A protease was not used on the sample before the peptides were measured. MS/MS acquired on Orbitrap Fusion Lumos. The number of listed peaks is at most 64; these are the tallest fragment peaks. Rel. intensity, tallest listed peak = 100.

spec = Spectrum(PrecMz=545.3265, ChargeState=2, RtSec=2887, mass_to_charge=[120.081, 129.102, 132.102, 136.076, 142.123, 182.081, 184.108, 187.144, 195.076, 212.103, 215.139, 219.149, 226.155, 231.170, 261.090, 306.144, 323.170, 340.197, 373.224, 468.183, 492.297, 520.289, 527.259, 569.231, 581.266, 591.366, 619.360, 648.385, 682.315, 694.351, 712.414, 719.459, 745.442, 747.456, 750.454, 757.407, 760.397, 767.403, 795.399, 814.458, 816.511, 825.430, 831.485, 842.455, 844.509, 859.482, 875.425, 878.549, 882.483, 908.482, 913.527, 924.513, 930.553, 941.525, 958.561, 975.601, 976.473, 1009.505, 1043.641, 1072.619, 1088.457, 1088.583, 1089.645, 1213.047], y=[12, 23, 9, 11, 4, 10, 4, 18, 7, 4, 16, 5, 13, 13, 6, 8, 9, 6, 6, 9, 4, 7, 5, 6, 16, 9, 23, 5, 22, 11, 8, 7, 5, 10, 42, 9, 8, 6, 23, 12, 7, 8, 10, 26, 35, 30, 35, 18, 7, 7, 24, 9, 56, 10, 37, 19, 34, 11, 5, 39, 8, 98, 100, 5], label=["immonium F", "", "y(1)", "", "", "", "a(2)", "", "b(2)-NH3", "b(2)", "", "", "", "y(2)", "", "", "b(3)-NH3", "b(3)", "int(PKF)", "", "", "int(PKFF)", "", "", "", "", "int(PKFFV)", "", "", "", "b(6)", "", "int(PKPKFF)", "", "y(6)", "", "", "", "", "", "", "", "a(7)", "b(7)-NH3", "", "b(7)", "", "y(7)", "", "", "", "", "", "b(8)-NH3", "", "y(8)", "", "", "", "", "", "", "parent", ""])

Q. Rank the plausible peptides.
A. {"NPKPKFFVL": "99%"}
Looks chimeric with: ITDSAGHILY (2+, m/z 545.28): y(1) 182.081, b(2) 215.139, b(7) 682.315, y(7) 760.397, b(8) 795.399, y(8) 875.425, b(9) 908.482, y(9) 976.473